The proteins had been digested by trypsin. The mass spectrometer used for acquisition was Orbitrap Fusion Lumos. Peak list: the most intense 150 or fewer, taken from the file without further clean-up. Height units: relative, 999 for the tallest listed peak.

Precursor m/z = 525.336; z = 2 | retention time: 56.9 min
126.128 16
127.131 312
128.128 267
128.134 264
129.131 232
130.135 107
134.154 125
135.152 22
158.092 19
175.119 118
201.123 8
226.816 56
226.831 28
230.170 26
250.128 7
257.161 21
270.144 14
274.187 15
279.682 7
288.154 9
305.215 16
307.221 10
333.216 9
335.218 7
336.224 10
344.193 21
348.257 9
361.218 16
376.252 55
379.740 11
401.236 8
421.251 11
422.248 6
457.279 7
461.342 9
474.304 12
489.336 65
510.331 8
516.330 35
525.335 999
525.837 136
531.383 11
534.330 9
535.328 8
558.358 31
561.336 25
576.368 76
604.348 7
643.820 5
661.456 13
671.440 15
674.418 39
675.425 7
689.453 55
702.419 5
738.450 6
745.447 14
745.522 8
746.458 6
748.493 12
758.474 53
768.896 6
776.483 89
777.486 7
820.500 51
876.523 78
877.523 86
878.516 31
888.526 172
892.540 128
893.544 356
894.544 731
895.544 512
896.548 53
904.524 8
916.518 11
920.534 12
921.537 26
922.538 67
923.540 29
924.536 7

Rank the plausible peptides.
(tmtpro)-AISLSVR
Match confidence: almost certain, 99%

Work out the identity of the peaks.
y1 = 175.119, y2 = 274.187, y3 = 361.218, y4 = 474.304, y5 = 561.336, y6 = 674.418, b1 = 376.252, b2 = 489.336, b3 = 576.368, b4 = 689.453, b5 = 776.483, y1-17 = 158.092, y2-17 = 257.161, y3-17 = 344.193, y4-17 = 457.279, b3-18 = 558.358, b4-18 = 671.440, b5-18 = 758.474, a1 = 348.257, a2 = 461.342, a4 = 661.456, a5 = 748.493, precursor-18(2+) = 516.330, precursor(2+) = 525.335, int(SLS-18) = 270.144, int(SLS) = 288.154, tag ion = 305.215, reporter ion = 126.128, reporter ion = 127.131, reporter ion = 128.128, reporter ion = 128.134, reporter ion = 129.131, reporter ion = 130.135, reporter ion = 134.154, reporter ion = 135.152, precursor(2+) 13C = 525.837, y6 13C = 675.425, b5 13C = 777.486